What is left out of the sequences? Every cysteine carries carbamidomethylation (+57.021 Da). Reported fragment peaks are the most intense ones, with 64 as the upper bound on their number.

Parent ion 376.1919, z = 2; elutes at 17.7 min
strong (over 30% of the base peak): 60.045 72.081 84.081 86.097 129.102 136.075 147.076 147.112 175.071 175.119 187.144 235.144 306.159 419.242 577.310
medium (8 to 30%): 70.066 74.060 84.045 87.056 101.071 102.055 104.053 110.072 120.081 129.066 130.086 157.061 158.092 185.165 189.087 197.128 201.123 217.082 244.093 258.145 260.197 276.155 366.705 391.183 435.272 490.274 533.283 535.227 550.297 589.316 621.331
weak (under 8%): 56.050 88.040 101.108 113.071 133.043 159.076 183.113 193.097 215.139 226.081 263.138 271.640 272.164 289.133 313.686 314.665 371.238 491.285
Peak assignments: {"60.045": "a1", "86.097": "immonium L/I", "104.053": "immonium M", "147.076": "a2", "157.061": "b2-H2O", "158.092": "y1-NH3", "175.071": "b2", "175.119": "y1", "244.093": "b3-H2O", "289.133": "y2-NH3", "306.159": "y2", "419.242": "y3", "577.310": "y5"}
Match: SSSALMR, probability 99%
Mods: none
Molecular formula: C29H54N10O11S
Monoisotopic mass: 750.3694 Da
Precursor mass error: -0.2 ppm
Explained intensity: 35%
Cleavages seen: 4 of 6
From protein: TATA-binding protein interacting (TIP20) domain-containing protein (A0A7M7G789)
Protein positions: 979-985
Species: Nasonia vitripennis
Neutral mass: 750.369 Da

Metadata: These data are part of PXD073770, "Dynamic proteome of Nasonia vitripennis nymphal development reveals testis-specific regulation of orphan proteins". The sample is from Nasonia vitripennis. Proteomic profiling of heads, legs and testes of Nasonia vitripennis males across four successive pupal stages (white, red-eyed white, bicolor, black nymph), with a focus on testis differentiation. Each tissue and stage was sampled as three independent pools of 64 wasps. Proteins were digested with trypsin. Tandem mass spectra were obtained on Q Exactive HF.